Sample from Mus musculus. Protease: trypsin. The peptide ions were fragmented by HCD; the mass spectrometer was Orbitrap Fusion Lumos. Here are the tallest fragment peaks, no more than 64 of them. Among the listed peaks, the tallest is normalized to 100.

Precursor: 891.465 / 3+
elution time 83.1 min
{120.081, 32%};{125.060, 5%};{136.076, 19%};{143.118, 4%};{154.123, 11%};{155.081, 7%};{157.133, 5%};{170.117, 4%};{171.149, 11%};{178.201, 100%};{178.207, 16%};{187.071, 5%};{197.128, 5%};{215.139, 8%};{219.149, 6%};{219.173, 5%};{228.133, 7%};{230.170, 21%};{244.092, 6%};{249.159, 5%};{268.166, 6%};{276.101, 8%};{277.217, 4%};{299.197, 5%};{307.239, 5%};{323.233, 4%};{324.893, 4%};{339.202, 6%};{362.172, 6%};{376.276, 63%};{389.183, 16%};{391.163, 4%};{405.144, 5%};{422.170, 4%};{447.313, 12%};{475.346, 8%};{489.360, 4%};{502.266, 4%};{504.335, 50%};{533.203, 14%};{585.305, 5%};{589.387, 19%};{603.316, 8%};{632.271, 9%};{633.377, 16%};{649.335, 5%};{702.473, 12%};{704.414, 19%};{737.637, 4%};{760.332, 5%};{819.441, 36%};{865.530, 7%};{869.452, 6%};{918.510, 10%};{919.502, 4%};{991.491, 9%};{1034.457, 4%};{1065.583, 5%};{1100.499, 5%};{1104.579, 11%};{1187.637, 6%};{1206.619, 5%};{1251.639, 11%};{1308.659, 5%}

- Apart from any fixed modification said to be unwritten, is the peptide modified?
  Yes, it has oxidation on M5 and a TMT 6/10/11-plex tag on K22.

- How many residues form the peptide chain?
  Number of residues: 22.

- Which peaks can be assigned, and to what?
  376.276 y1
504.335 y3
819.441 y6
120.081 immonium F
230.170 intact tag
704.414 y5
136.076 immonium Y
633.377 y4
389.183 internal LQM(ox)
447.313 y2
1104.579 b9
1251.639 b10
918.510 y7
991.491 b8
603.316 b5
215.139 b2
276.101 internal QM(ox)
228.133 internal IGG
362.172 internal FVD
244.092 internal GGE
1308.659 y11
187.071 internal GE
585.305 b5-H2O
649.335 internal PYQLF
1065.583 y8
197.128 b2-H2O
391.163 internal GGEF
502.266 internal PYQL

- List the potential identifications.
  LTLQM(ox)PYQLFIGGEFVDAEGAK(tmt) [very strong]

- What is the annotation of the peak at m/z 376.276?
  The m/z 376.276 peak is y1, meaning the last residue (K), charge 1+.

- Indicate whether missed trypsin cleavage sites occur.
  There are none.

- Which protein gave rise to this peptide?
  Cytosolic 10-formyltetrahydrofolate dehydrogenase (Aldh1l1, Q8R0Y6), residues 416 to 437.